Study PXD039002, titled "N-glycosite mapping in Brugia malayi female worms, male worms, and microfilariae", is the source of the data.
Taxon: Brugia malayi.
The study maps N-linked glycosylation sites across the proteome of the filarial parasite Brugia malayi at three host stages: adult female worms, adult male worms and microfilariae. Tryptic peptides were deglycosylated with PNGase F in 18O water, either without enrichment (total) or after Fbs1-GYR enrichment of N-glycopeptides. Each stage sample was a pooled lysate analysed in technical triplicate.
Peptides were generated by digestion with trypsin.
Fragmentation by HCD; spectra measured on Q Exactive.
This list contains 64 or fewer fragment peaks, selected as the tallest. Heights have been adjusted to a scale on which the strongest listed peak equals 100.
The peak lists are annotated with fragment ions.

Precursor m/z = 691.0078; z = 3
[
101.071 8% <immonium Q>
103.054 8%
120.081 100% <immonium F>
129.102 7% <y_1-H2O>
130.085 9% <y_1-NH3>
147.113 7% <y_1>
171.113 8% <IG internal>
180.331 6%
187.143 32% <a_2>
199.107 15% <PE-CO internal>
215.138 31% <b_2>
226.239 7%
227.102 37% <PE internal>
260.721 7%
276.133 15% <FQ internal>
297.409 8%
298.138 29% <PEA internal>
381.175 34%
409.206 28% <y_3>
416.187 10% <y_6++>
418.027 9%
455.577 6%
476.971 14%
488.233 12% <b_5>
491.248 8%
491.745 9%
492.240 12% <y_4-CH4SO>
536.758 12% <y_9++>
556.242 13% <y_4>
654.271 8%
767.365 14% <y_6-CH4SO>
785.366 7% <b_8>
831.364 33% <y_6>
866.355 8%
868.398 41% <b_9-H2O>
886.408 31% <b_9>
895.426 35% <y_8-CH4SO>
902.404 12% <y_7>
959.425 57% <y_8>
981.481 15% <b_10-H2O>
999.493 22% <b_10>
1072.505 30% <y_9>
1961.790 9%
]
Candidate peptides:
#1 LTGTDPEATIIGAFQM[Oxidation]FDK (99%)
Molecular formula: C92H143N21O31S | Calculated mass: 2069.9980 Da | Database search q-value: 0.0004 | Order not shown by the fragments: L1-T2, G3-D5, P6-A8, F14-Q15, F17-D18